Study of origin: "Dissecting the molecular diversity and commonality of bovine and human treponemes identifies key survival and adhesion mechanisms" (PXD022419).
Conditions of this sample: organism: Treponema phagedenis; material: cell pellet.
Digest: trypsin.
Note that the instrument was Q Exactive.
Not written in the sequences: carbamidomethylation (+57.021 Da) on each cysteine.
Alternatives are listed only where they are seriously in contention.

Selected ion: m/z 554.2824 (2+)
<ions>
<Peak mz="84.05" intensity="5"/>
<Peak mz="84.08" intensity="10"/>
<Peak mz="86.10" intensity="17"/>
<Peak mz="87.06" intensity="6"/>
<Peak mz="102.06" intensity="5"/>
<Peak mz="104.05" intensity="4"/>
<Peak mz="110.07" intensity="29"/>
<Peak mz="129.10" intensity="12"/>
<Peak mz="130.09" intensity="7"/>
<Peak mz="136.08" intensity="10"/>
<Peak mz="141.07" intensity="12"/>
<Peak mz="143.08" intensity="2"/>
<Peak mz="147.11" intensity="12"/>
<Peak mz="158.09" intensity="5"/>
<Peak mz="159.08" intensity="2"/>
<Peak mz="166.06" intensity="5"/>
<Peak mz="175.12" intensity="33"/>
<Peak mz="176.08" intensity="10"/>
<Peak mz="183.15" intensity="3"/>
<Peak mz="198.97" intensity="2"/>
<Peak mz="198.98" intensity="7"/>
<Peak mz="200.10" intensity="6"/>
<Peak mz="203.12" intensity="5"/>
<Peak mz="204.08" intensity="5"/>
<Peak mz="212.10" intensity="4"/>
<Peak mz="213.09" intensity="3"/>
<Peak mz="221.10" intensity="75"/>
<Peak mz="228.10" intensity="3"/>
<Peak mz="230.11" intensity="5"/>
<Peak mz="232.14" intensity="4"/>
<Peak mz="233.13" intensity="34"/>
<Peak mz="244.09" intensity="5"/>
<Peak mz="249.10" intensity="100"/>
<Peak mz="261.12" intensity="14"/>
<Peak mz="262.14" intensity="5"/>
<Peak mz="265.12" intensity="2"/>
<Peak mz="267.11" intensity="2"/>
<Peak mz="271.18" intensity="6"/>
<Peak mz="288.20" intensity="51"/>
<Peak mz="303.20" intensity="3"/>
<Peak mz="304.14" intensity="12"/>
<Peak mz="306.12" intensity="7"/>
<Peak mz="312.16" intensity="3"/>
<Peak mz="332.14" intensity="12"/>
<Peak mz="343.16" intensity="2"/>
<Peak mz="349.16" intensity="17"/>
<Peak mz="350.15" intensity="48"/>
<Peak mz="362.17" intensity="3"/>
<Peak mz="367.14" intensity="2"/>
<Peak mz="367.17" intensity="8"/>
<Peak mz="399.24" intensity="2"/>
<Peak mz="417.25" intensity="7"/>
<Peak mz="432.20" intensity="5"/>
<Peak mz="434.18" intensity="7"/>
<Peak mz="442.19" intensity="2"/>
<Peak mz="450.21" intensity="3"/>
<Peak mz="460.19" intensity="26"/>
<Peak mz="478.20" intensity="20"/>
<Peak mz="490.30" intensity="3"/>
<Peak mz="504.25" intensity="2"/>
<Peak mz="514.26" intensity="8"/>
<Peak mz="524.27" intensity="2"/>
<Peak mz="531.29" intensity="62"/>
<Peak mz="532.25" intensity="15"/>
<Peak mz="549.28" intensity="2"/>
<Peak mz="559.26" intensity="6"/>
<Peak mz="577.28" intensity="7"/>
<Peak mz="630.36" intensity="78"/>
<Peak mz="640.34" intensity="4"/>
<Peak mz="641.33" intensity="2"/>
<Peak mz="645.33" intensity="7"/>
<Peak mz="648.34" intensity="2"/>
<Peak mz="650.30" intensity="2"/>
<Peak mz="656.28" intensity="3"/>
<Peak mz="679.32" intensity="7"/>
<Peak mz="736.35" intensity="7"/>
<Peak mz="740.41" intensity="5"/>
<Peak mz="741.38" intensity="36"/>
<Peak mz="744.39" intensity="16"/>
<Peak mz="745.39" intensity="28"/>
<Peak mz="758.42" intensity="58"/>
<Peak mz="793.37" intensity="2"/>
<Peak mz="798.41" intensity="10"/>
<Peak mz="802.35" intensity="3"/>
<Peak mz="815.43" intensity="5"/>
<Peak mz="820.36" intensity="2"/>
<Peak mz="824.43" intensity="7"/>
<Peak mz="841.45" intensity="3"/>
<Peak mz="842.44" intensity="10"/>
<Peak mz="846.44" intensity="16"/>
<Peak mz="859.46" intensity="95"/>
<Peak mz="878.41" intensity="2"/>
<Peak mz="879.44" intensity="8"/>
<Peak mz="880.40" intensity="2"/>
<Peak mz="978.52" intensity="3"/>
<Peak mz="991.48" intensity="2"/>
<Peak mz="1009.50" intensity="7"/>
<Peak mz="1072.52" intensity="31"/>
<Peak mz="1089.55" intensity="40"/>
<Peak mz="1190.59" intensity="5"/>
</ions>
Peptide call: [Gln->pyro-Glu]-QHTQVNELR
Confidence: firm
Mods: cyclisation to pyroglutamate on the N-terminus | Precursor error: +3.0 ppm | Cleavages seen: 7 of 8 | Protein: MBL fold metallo-hydrolase (FUT82_13275, A0A0B7GRV1) | Order not shown by the fragments: Q1-H2
Peak labels: a1 at 84.05, immonium L/I at 86.10, immonium N at 87.06, immonium E at 102.06, immonium H at 110.07, y1-NH3 at 158.09, y1 at 175.12, TQ-H2O internal at 212.10, a2 at 221.10, TQ internal at 230.11, NE internal at 244.09, b2 at 249.10, y2-NH3 at 271.18, y2 at 288.20, b3-H2O at 332.14, VNE internal at 343.16, HTQ-H2O internal at 349.16, b3 at 350.15, HTQ internal at 367.17, y3-H2O at 399.24, y3 at 417.25, a4 at 450.21, b4-H2O at 460.19, b4 at 478.20, y4-NH3 at 514.26, y4 at 531.29, a5 at 549.28, b5-H2O at 559.26, b5 at 577.28, y5 at 630.36, y6-H2O at 740.41, y6-NH3 at 741.38, y6 at 758.42, b7-H2O at 802.35, b7 at 820.36, y7-H2O at 841.45, y7-NH3 at 842.44, y7 at 859.46, y8-H2O at 978.52